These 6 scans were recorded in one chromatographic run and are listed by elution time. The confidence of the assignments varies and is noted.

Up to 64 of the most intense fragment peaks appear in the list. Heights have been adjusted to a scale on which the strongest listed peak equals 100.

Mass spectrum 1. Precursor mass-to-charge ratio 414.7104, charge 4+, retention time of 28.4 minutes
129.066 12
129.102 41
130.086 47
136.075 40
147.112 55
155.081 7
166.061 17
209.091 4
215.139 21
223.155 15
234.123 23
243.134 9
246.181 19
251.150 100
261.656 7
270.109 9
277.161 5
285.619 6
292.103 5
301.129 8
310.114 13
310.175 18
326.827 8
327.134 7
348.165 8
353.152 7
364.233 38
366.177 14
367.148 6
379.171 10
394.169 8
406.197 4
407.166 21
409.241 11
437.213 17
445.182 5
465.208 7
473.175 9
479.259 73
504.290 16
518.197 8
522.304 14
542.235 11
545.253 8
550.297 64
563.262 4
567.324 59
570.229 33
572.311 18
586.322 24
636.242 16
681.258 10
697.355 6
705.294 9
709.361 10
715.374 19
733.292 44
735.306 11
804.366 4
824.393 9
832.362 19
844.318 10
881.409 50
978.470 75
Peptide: LHLDAQPGDHYYVK, 0.99
Bonds covered: 12 of 13
Taxon: Sordaria macrospora
Stretches of unproven order: L1-H2
Assignments: 129.102 [y1-H2O], 130.086 [y1-NH3], 136.075 [immonium Y], 147.112 [y1], 155.081 [internal PG], 223.155 [a2], 246.181 [y2], 251.150 [b2], 270.109 [internal PGD], 301.129 [internal HY], 310.114 [internal GDH], 326.827 [y8 3+], 327.134 [internal YY], 364.233 [b3], 366.177 [internal HLD], 407.166 [internal PGDH], 409.241 [y3], 437.213 [internal HLDA], 473.175 [internal GDHY], 479.259 [b4], 522.304 [a5], 545.253 [y9-NH3 2+], 550.297 [b5], 563.262 [internal HYYV], 570.229 [internal PGDHY], 572.311 [y4], 709.361 [y5], 733.292 [internal PGDHYY], 824.393 [y6], 881.409 [y7], 978.470 [y8]

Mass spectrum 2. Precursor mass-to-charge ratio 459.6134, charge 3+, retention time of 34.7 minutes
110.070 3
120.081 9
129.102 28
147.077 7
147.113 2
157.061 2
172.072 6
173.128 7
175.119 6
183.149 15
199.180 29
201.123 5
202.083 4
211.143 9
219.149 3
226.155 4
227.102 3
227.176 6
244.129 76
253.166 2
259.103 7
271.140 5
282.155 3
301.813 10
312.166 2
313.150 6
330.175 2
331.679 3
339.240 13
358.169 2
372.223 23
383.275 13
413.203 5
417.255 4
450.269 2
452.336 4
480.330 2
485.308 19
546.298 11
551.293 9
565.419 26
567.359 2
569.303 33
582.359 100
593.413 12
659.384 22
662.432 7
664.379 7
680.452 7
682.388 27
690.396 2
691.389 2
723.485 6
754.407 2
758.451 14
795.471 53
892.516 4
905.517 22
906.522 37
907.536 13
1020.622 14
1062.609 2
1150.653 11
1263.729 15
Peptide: IIRPISDPIKPQ, 0.99
Bonds covered: 11 of 11
Taxon: Sordaria macrospora
Stretches of unproven order: none
Assignments: 147.077 [y1], 173.128 [internal IS-CO], 183.149 [internal PI-CO], 199.180 [a2], 201.123 [internal IS], 211.143 [internal PI], 226.155 [internal KP], 227.102 [y2-NH3], 227.176 [b2], 244.129 [y2], 339.240 [internal PIK], 372.223 [y3], 383.275 [b3], 413.203 [internal PISD], 452.336 [a4], 480.330 [b4], 485.308 [y4], 565.419 [a5], 567.359 [b10 2+], 582.359 [y5], 593.413 [b5], 662.432 [b6-H2O], 680.452 [b6], 795.471 [b7], 892.516 [b8], 1150.653 [y10], 1263.729 [y11]

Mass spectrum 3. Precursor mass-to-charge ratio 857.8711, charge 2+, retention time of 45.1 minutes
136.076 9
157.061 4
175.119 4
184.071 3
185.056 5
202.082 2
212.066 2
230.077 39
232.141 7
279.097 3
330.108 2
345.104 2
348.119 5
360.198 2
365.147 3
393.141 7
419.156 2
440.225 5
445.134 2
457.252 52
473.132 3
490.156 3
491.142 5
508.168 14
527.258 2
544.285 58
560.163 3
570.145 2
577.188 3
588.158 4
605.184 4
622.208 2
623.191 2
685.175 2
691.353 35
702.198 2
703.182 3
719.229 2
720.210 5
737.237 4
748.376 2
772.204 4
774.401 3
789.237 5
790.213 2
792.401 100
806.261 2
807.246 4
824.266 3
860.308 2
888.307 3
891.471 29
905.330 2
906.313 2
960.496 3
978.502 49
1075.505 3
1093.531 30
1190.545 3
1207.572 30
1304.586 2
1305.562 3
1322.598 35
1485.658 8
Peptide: NN(deam)YDNDSVTFSPQGR, 0.50 or N(deam)NYDNDSVTFSPQGR, 0.45
These differ only in where the modification sits.
Taxon: Sordaria macrospora
Assignments under the best match: 136.076 [immonium Y], 175.119 [y1], 202.082 [a2], 212.066 [b2-H2O], 230.077 [b2], 232.141 [y2], 279.097 [internal N(deam)Y], 345.104 [internal DND], 360.198 [y3], 365.147 [a3], 393.141 [b3], 440.225 [y4-NH3], 457.252 [y4], 490.156 [b4-H2O], 491.142 [b4-NH3], 508.168 [b4], 527.258 [y5-NH3], 544.285 [y5], 605.184 [b5-NH3], 622.208 [b5], 691.353 [y6], 719.229 [b6-H2O], 720.210 [b6-NH3], 737.237 [b6], 792.401 [y7], 806.261 [b7-H2O], 807.246 [b7-NH3], 824.266 [b7], 891.471 [y8], 905.330 [b8-H2O], 906.313 [b8-NH3], 960.496 [y9-H2O], 978.502 [y9], 1093.531 [y10], 1190.545 [y11-NH3], 1207.572 [y11], 1304.586 [y12-H2O], 1305.562 [y12-NH3], 1322.598 [y12], 1485.658 [y13]

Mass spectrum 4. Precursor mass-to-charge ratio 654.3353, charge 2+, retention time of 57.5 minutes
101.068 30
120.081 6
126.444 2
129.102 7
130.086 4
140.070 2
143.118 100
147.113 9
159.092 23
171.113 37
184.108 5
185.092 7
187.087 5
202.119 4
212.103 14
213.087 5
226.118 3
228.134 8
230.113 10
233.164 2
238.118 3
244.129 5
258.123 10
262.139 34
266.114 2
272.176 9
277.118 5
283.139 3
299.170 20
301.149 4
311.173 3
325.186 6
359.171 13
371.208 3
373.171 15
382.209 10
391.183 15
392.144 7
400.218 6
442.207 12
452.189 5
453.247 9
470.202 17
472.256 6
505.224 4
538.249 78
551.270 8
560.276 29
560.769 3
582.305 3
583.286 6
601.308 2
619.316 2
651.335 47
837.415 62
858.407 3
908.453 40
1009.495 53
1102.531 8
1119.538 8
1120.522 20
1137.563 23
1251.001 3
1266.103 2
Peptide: AVQTAWIFEDK, 0.99
Bonds covered: 9 of 10
Taxon: Sordaria macrospora
Stretches of unproven order: A1-V2
Assignments: 120.081 [immonium F], 129.102 [y1-H2O], 130.086 [y1-NH3], 143.118 [a2], 147.113 [y1], 159.092 [immonium W], 171.113 [b2], 202.119 [internal QT-CO], 212.103 [internal QT-H2O], 228.134 [internal VQ], 230.113 [internal QT], 244.129 [y2-H2O], 258.123 [internal AW], 262.139 [y2], 277.118 [internal FE], 283.139 [internal QTA-H2O], 299.170 [b3], 301.149 [internal QTA], 359.171 [internal TAW], 371.208 [internal AWI], 373.171 [y3-H2O], 382.209 [b4-H2O], 391.183 [y3], 392.144 [internal FED], 400.218 [b4], 453.247 [b5-H2O], 472.256 [internal TAWI], 538.249 [y4], 560.276 [y9-H2O 2+], 560.769 [y9-NH3 2+], 651.335 [y5], 837.415 [y6], 908.453 [y7], 1009.495 [y8], 1119.538 [y9-H2O], 1120.522 [y9-NH3], 1137.563 [y9]

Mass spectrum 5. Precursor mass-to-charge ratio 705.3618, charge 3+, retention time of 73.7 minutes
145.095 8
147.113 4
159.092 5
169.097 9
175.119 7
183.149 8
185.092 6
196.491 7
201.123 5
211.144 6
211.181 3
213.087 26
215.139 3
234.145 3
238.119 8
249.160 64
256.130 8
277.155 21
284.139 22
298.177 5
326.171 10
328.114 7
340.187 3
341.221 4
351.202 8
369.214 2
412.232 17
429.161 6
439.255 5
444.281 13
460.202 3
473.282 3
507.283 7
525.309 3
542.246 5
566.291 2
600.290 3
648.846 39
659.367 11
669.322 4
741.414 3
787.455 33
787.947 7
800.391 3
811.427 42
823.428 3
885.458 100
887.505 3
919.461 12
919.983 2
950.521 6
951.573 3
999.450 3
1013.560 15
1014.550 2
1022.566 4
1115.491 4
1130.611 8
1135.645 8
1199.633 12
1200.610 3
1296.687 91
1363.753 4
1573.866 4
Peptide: YLTDPDIPWKPEWGGALR, 0.99
Bonds covered: 9 of 17
Taxon: Sordaria macrospora
Stretches of unproven order: Y1-L2, T3-D4, P5-I7, P11-E12, G14-L17
Assignments: 159.092 [immonium W], 175.119 [y1], 183.149 [internal IP-CO], 185.092 [internal DP-CO], 211.144 [internal IP], 213.087 [internal DP], 215.139 [internal LT], 249.160 [a2], 277.155 [b2], 284.139 [internal PW], 326.171 [internal PDI], 328.114 [internal DPD], 412.232 [internal PWK], 429.161 [internal TDPD], 473.282 [y5], 507.283 [y9 2+], 648.846 [y11 2+], 659.367 [y6], 811.427 [y14 2+], 885.458 [y8], 919.461 [y16 2+], 1013.560 [y9], 1199.633 [y10], 1296.687 [y11]

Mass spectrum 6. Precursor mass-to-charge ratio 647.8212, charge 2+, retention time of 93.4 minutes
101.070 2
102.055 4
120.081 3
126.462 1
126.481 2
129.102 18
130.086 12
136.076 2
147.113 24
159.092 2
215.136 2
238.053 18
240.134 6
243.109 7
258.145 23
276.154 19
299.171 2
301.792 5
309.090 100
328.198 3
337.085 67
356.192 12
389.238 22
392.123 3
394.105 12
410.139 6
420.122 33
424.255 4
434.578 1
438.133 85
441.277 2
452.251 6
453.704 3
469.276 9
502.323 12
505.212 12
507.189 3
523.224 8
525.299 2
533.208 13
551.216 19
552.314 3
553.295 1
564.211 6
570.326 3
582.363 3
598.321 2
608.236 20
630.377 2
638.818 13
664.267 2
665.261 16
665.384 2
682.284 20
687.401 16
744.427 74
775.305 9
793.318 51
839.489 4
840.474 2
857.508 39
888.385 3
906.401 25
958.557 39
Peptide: TAM(ox)AC(cam)LELLEK, 0.98
Bonds covered: 4 of 10
Taxon: Sordaria macrospora
Stretches of unproven order: T1-E7
Assignments: 102.055 [immonium E], 129.102 [y1-H2O], 130.086 [y1-NH3], 147.113 [y1], 258.145 [y2-H2O], 276.154 [y2], 389.238 [y3], 502.323 [y4], 638.818 [precursor-H2O 2+], 775.305 [b7-H2O], 793.318 [b7], 888.385 [b8-H2O], 906.401 [b8]

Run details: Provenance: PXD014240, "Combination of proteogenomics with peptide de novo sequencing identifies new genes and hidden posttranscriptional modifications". The sample under study is from Sordaria macrospora. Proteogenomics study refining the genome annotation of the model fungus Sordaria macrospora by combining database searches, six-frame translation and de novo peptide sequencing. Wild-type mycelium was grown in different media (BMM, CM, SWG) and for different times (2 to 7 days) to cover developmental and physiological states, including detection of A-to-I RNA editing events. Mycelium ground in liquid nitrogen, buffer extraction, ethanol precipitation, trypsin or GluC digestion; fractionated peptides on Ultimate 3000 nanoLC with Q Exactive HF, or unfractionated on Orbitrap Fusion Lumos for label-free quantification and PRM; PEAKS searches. The digest was prepared with trypsin.